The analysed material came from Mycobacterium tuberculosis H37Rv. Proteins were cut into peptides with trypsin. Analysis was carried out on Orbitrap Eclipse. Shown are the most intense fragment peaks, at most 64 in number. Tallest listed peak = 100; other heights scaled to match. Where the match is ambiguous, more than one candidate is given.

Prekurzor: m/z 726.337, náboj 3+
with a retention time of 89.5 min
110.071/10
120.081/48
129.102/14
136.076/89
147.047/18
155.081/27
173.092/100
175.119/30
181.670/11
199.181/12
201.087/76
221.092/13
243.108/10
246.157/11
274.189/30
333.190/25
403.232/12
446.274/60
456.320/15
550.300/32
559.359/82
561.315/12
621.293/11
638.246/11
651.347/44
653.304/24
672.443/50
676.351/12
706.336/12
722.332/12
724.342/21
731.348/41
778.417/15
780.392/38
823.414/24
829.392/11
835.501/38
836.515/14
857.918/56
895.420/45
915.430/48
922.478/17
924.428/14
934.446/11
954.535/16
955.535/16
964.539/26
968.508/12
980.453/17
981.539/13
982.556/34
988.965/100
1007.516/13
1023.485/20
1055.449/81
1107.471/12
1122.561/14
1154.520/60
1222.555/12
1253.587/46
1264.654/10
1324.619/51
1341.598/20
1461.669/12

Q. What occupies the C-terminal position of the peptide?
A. R, arginine.

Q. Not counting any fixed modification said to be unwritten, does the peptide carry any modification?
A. Yes, the peptide bears carbamidomethylation on C12.

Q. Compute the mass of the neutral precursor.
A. 2175.989 Da, found by subtracting 1.00728 from the m/z and multiplying the difference by 3.

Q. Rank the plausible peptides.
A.
1) AEFDGPVHAVVC[Carbamidomethyl]DETFEVR (confidence 99%)

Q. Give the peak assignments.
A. y1+ at 175.12; y2+ at 274.19; y3+ at 403.23; y4+ at 550.30; y5+ at 651.35; y6+ at 780.39; y7+ at 895.42; y8+ at 1055.45; y9+ at 1154.52; y10+ at 1253.59; y11+ at 1324.62; y12++ at 731.35; y15++ at 857.92; y16++ at 915.43; y17++ at 988.97; b2+ at 201.09; b9+ at 924.43; b10+ at 1023.49; b11+ at 1122.56; y17-NH3++ at 980.45; a2+ at 173.09; int(GP) at 155.08; H immonium at 110.07; F immonium at 120.08

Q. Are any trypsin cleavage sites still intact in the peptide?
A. Zero missed sites.

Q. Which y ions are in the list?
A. y1, y2, y3, y4, y5, y6, y7, y8, y9, y10, y11, y12, y15, y16 and y17.

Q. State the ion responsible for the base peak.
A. For m/z 988.965, the assignment is y17++: the last 17 residues (FDGPVHAVVCDETFEVR), charge 2+.